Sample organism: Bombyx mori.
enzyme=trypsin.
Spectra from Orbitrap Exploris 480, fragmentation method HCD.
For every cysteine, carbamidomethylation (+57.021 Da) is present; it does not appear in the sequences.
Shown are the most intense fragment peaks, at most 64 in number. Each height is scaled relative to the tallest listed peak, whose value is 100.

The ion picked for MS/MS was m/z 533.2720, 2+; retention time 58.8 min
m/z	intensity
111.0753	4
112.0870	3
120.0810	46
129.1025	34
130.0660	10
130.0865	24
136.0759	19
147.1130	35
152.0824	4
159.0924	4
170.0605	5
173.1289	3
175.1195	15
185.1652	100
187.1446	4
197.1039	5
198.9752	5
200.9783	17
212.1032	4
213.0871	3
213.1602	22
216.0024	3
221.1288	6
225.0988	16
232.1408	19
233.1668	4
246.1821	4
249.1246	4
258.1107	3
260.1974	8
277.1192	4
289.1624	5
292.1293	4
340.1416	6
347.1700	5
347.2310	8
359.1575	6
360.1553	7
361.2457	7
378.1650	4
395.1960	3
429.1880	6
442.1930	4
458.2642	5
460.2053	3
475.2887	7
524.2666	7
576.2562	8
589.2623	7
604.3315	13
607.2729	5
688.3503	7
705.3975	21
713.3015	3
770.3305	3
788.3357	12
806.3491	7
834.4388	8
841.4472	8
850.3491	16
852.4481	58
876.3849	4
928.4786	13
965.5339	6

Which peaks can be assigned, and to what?
- immonium F, 120.0810
- y1-H2O, 129.1025
- y1-NH3, 130.0865
- y1, 147.1130
- a2, 197.1039
- b2, 225.0988
- y2, 260.1974
- internal SGF, 292.1293
- internal FET-H2O, 360.1553
- y3, 361.2457
- internal FET, 378.1650
- b4, 429.1880
- precursor-H2O²⁺, 524.2666
- b5, 576.2562
- b7-H2O, 788.3357
- b7, 806.3491
- y7, 841.4472
- y8, 928.4786

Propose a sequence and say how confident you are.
{"HSGFFETLK": "near certain, 99%"}
Likely co-fragmented peptide: VIFTEQTVK [z=2] - b2 213.1602, y2 246.1821, y3 347.2310, y4 475.2887, y5 604.3315, y7 852.4481, y8 965.5339